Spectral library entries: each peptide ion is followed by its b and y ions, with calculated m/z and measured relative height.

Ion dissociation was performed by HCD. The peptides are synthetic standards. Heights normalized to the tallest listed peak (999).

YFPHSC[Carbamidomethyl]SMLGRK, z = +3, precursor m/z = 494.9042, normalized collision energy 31
* 147.113[91] = y1
* 237.163[23] = y4++
* 302.684[12] = y5++
* 311.139[92] = b2
* 360.235[117] = y3
* 408.192[6] = b3
* 469.731[85] = y8++
* 473.319[174] = y4
* 538.260[455] = y9++
* 586.787[999] = y10++
* 604.360[51] = y5
* 660.321[72] = y11++
* 691.392[59] = y6
* 851.423[60] = y7
* 879.345[13] = b7
* 938.455[278] = y8
* 1010.386[8] = b8
* 1075.514[27] = y9

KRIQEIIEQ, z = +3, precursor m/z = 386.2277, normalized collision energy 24
* 147.076[578] = y1
* 263.677[9] = b4++
* 276.119[25] = y2
* 328.198[115] = b5++
* 384.740[999] = b6++
* 398.287[17] = b3
* 441.282[588] = b7++
* 505.803[396] = b8++
* 526.346[54] = b4
* 655.389[215] = b5
* 768.473[543] = b6
* 881.557[89] = b7
* 1010.599[9] = b8

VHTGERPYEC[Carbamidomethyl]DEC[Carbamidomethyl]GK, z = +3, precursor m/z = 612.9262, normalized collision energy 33
* 147.113[83] = y1
* 204.134[138] = y2
* 237.135[517] = b2
* 338.182[41] = b3
* 364.165[133] = y3
* 493.208[88] = y4
* 608.234[14] = y5
* 657.266[24] = y10++
* 672.786[19] = b11++
* 721.787[25] = y11++
* 737.307[17] = b12++
* 750.298[198] = y12++
* 768.265[54] = y6
* 800.822[999] = y13++
* 845.833[18] = b14++
* 869.351[42] = y14++
* 897.308[19] = y7
* 1060.371[12] = y8
* 1157.424[40] = y9

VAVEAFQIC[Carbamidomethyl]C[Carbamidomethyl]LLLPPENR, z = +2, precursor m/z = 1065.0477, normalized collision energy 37
* 171.113[84] = b2
* 175.119[60] = y1
* 270.181[31] = b3
* 289.162[154] = y2
* 399.224[30] = b4
* 418.204[21] = y3
* 470.261[36] = b5
* 515.257[75] = y4
* 612.310[999] = y5
* 617.329[26] = b6
* 725.394[112] = y6
* 745.388[44] = b7
* 838.478[47] = y7
* 858.472[28] = b8
* 951.562[17] = y8
* 1111.593[40] = y9
* 1271.624[88] = y10
* 1384.708[54] = y11
* 1512.766[31] = y12
* 1659.835[22] = y13
* 1730.872[9] = y14

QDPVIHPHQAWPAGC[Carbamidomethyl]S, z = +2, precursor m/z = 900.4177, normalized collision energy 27
* 440.214[36] = b4
* 491.192[999] = y5
* 553.298[97] = b5
* 677.271[104] = y6
* 690.357[57] = b6
* 703.852[33] = b12++
* 739.370[52] = b13++
* 767.881[40] = b14++
* 778.875[338] = y14++
* 847.896[64] = b15++
* 1110.479[171] = y10
* 1123.564[46] = b10
* 1247.537[106] = y11
* 1309.644[265] = b11